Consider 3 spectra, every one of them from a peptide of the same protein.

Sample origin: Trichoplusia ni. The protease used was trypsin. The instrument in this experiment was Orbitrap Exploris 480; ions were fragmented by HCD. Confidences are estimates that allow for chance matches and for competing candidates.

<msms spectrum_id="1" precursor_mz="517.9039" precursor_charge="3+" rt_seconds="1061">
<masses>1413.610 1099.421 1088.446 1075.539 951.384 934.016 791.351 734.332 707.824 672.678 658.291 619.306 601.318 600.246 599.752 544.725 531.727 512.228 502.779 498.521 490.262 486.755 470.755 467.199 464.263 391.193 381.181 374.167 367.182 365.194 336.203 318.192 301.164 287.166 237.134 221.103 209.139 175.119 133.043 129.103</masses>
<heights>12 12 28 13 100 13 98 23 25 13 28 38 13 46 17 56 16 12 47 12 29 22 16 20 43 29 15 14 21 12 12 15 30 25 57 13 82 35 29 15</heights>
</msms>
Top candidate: HVVQHC(cam)GDEVSER
Probability: 99%
Fragment assignments: 133.043 (immonium C(cam)) | 175.119 (y1) | 209.139 (a2) | 237.134 (b2) | 301.164 (b5 2+) | 318.192 (b3-H2O) | 336.203 (b3) | 365.194 (int. VQH) | 374.167 (y3-NH3) | 381.181 (b6 2+) | 391.193 (y3) | 464.263 (b4) | 467.199 (b8 2+) | 490.262 (y4) | 512.228 (prec-NH3 3+) | 531.727 (b9 2+) | 544.725 (y9 2+) | 599.752 (y10-H2O 2+) | 600.246 (y10-NH3 2+) | 601.318 (b5) | 619.306 (y5) | 658.291 (y11 2+) | 707.824 (y12 2+) | 734.332 (y6) | 791.351 (y7) | 951.384 (y8) | 1088.446 (y9)

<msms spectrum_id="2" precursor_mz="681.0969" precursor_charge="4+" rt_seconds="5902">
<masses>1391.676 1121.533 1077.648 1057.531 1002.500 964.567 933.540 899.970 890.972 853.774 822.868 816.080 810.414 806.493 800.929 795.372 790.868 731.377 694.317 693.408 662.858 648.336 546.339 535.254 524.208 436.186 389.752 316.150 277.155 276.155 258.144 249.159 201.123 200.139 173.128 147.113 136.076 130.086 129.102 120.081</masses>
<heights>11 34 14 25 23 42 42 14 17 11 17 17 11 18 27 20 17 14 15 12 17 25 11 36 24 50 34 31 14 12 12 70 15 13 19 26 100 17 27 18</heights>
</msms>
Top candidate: YILRFLTGLAADHEPTQM(ox)LVC(cam)EK
Probability: 99%
Fragment assignments: 120.081 (immonium F) | 129.102 (y1-H2O) | 130.086 (y1-NH3) | 136.076 (immonium Y) | 147.113 (y1) | 249.159 (a2) | 258.144 (y2-H2O) | 276.155 (y2) | 277.155 (b2) | 436.186 (y3) | 535.254 (y4) | 546.339 (b4) | 648.336 (y5) | 693.408 (b5) | 694.317 (y11 2+) | 731.377 (y6-CH4SO) | 790.868 (y14-CH4SO 2+) | 795.372 (y6) | 800.929 (b14 2+) | 806.493 (b6) | 816.080 (b21 3+) | 822.868 (y14 2+) | 890.972 (b16-H2O 2+) | 899.970 (b16 2+) | 964.567 (b8) | 1057.531 (y9-CH4SO) | 1077.648 (b9) | 1121.533 (y9)

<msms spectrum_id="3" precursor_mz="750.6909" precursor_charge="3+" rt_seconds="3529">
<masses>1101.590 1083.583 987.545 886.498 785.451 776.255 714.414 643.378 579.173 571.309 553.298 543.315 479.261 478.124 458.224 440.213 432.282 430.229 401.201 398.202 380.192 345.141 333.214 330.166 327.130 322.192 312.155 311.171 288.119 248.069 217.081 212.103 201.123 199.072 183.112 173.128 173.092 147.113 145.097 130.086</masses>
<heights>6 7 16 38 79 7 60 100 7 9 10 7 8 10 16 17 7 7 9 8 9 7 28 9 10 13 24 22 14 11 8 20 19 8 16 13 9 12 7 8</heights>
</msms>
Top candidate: LSEAGLSC(cam)DDTNTTAAPNVSVK
Probability: 99%
Fragment assignments: 130.086 (y1-NH3) | 145.097 (int. TA-CO) | 147.113 (y1) | 173.092 (int. TA) | 173.128 (a2) | 183.112 (b2-H2O) | 199.072 (int. SE-H2O) | 201.123 (b2) | 212.103 (int. PN) | 217.081 (int. SE) | 248.069 (int. SC(cam)) | 288.119 (int. SEA) | 311.171 (int. PNV) | 312.155 (b3-H2O) | 322.192 (y6 2+) | 330.166 (b3) | 333.214 (y3) | 345.141 (int. SEAG) | 398.202 (int. PNVS) | 401.201 (b4) | 430.229 (a5) | 432.282 (y4) | 440.213 (b5-H2O) | 458.224 (b5) | 478.124 (int. SC(cam)DD) | 543.315 (a6) | 553.298 (b6-H2O) | 571.309 (b6) | 643.378 (y6) | 714.414 (y7) | 785.451 (y8) | 886.498 (y9) | 987.545 (y10) | 1083.583 (y11-H2O) | 1101.590 (y11)

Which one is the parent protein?
Protein purity of essence (LOC113494523, A0A7E5VK81).